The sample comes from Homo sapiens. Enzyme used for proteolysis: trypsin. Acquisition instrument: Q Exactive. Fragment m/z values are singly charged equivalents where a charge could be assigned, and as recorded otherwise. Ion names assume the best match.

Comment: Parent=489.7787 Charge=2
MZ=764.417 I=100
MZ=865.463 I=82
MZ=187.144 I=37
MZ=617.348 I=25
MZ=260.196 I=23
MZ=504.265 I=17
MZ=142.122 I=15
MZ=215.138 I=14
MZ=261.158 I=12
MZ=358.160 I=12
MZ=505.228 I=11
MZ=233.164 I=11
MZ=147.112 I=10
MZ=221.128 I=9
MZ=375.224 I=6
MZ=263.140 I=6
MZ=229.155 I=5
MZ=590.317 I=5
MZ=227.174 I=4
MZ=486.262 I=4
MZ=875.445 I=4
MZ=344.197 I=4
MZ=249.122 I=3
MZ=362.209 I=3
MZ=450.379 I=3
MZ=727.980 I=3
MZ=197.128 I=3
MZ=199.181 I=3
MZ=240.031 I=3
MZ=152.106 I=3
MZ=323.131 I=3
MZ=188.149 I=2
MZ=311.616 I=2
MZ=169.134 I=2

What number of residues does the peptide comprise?
The peptide has 8 residues.

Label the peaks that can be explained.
{"147.112": "y1", "260.196": "y2", "375.224": "y3", "504.265": "y4", "617.348": "y5", "764.417": "y6", "865.463": "y7", "215.138": "b2", "362.209": "b3", "197.128": "b2-H2O", "344.197": "b3-H2O", "187.144": "a2", "221.128": "internal TF-CO", "233.164": "internal FL-CO", "249.122": "internal TF", "261.158": "internal FL", "358.160": "internal LED", "505.228": "internal FLED", "188.149": "a2 isotope"}

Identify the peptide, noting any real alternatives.
ITFLEDLK (confident, 99%)